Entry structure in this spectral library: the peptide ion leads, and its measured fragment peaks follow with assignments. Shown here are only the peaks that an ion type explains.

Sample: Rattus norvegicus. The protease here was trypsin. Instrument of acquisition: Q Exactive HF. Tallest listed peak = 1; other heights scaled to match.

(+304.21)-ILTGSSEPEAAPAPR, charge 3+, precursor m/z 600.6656
```text
141.066,0.01 int. TG-H2O
141.102,0.01 int. AP-CO
158.092,0.01 y1-NH3
159.076,0.02 int. TG
169.097,0.01 int. AP
175.119,0.04 y1
189.087,0.01 int. SE-CO
199.071,0.05 int. SE-H2O
199.108,0.11 int. EP-CO
209.092,0.01 int. EP-H2O
217.082,0.03 int. SE
220.634,0.02 y4 2+
227.103,0.15 int. EP
255.145,0.11 y2-NH3
272.172,0.04 y2
298.140,0.10 int. PEA
305.215,0.06 tag ion
369.177,0.05 int. PEAA
390.304,0.06 a1
418.299,0.26 b1
423.235,0.04 y4-NH3
440.262,0.34 y4
494.272,0.01 y5-NH3
511.299,0.14 y5
531.383,0.27 b2
537.266,0.02 int. PEAAPA
582.336,0.38 y6
614.420,0.11 b3-H2O
632.431,0.16 b3
671.441,0.08 b4-H2O
689.452,0.16 b4
693.367,0.04 y7-H2O
711.379,0.23 y7
748.489,0.03 a5
758.473,0.10 b5-H2O
776.484,0.12 b5
790.420,0.02 y8-H2O
791.408,0.02 y8-NH3
808.431,1.00 y8
835.521,0.02 a6
845.506,0.17 b6-H2O
863.516,0.09 b6
919.465,0.03 y9-H2O
937.475,0.03 y9
964.564,0.05 a7
974.549,0.05 b7-H2O
992.559,0.16 b7
1024.505,0.03 y10
```
Assignment confidence: 0.99

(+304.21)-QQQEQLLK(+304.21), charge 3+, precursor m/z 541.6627
```text
240.098,0.18 int. QE-H2O
257.124,0.03 int. QQ
258.109,0.09 int. QE
305.215,0.31 tag ion
405.279,0.05 a1
433.273,0.60 b1
451.320,1.00 y1
544.306,0.09 b2-NH3
561.332,0.60 b2
564.404,0.74 y2
661.395,0.04 a3
672.362,0.03 b3-NH3
677.489,0.26 y3
689.391,0.40 b3
787.536,0.04 y4-H2O
788.519,0.06 y4-NH3
790.439,0.06 a4
801.399,0.03 b4-NH3
805.547,0.08 y4
818.433,0.42 b4
918.497,0.05 a5
929.466,0.03 b5-NH3
946.492,0.25 b5
1059.578,0.06 b6
1173.676,0.14 y7-NH3
```
Assignment confidence: 0.99

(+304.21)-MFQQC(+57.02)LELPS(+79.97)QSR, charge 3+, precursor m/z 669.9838
```text
120.081,0.33 imm F
158.092,0.03 y1-NH3
175.119,0.15 y1
215.139,0.04 int. LE-CO
243.134,0.06 int. LE
245.124,0.03 y2-NH3
246.127,0.07 int. C(+57.02)L-CO
262.151,0.03 y2
274.121,0.05 int. C(+57.02)L
276.134,0.06 int. FQ
305.214,0.08 tag ion
390.209,0.04 y3
403.164,0.04 int. C(+57.02)LE
408.260,0.05 a1
436.254,0.59 b1
459.231,0.08 y4-H3PO4
555.329,0.03 a2
556.283,1.00 y5-H3PO4
557.208,0.03 y4
583.323,0.54 b2
654.260,0.17 y5
683.387,0.06 a3
711.382,0.66 b3
767.345,0.02 y6
798.409,0.42 y7-H3PO4
811.443,0.03 a4
822.412,0.02 b4-NH3
839.440,0.39 b4
878.376,0.03 y7-H2O
896.388,0.02 y7
911.493,0.31 y8-H3PO4
971.474,0.03 a5
982.445,0.03 b5-NH3
999.470,0.19 b5
1009.470,0.04 y8
1071.523,0.20 y9-H3PO4
1112.552,0.02 b6
1241.597,0.05 b7
```
Assignment confidence: 0.99

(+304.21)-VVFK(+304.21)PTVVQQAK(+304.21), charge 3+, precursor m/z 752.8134
```text
120.081,0.04 imm F
305.215,0.19 tag ion
376.288,0.11 a1
404.283,0.31 b1
451.320,0.27 y1
475.356,0.02 a2
503.351,0.20 b2
522.357,0.24 y2
580.379,0.04 int. FK(+304.21)
622.426,0.03 a3
633.389,0.06 y3-NH3
650.417,0.33 b3
653.362,0.02 int. PTVVQQ
679.448,0.05 int. VFK(+304.21)
760.464,0.03 y4-H2O
761.448,0.10 y4-NH3
778.473,0.23 y4
877.544,0.30 y5
927.079,0.07 y11 2+
1054.727,0.09 a4
1077.659,0.03 y7
1082.722,0.44 b4
1157.689,0.06 y8-NH3
1174.712,0.48 y8
1252.828,0.03 a6
1262.810,0.05 b6-H2O
1280.824,0.20 b6
1351.897,0.15 a7
1361.881,0.06 b7-H2O
1379.892,0.31 b7
1450.970,0.04 a8
1478.961,0.30 b8
1607.017,0.28 b9
1735.075,0.12 b10
1806.112,0.08 b11
2256.429,1.00 parent
```
Assignment confidence: 0.99